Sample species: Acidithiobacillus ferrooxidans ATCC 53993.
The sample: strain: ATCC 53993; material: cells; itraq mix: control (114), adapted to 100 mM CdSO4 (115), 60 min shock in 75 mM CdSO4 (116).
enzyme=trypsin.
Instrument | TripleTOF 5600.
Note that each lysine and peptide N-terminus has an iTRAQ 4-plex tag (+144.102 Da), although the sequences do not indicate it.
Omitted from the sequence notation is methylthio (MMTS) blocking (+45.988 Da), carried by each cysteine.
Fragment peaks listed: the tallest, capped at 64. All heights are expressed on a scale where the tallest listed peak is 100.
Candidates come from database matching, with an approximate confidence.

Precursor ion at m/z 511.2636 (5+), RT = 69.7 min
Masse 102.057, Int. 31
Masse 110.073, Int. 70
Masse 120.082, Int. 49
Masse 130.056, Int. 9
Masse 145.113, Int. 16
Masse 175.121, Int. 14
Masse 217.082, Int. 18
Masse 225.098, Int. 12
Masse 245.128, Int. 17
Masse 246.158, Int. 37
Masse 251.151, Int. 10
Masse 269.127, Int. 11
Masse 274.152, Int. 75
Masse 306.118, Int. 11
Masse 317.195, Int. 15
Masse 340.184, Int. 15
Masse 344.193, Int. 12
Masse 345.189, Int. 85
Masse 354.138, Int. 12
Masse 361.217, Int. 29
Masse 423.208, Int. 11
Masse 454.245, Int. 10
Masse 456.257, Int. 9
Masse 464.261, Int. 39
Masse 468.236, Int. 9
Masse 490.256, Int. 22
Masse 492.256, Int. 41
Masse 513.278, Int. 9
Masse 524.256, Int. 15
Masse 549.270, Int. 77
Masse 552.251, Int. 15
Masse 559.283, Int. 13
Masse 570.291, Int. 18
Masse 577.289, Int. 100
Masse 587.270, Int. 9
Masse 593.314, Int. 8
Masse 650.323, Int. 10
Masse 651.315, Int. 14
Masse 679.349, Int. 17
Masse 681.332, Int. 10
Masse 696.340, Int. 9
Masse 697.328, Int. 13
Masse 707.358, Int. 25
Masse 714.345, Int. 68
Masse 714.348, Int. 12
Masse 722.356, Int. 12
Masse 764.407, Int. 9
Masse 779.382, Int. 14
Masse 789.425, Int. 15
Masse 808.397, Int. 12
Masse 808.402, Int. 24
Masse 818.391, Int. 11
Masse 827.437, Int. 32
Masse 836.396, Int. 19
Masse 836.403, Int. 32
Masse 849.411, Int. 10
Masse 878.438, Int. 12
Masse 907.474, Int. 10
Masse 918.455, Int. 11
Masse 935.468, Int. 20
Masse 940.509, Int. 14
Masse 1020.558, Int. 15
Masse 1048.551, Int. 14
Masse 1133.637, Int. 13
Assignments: 175.121 (y1), 361.217 (y3), 490.256 (y4), 577.289 (y5), 714.348 (y6), 827.437 (y7), 940.509 (y8), 274.152 (b1), 345.189 (b2), 492.256 (b3), 549.270 (b4), 245.128 (y2-NH3), 344.193 (y3-NH3), 559.283 (y5-H2O), 696.340 (y6-H2O), 697.328 (y6-NH3), 246.158 (a1), 317.195 (a2), 464.261 (a3), 217.082 (internal-SE), 225.098 (internal-HS), 354.138 (internal-HSE), 423.208 (internal-ERH), 456.257 (internal-GIER), 552.251 (internal-ERHE), 110.073 (Imm-H), 120.082 (Imm-F)
Candidate: EAFGEGGGIERHEVIIHSEVSR
Conf.: secure
Calculated monoisotopic mass: 2551.2901 Da | Error: -3.3 ppm | Cleavages seen: 11 of 21 | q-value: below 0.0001 | Source protein: Antibiotic biosynthesis monooxygenase (DN052_09650, A0A2W1K2C7) | Residues: 83-104 | Taxon: Acidithiobacillus ferrooxidans | Residues whose order the peaks leave open: E5-V14, V20-S21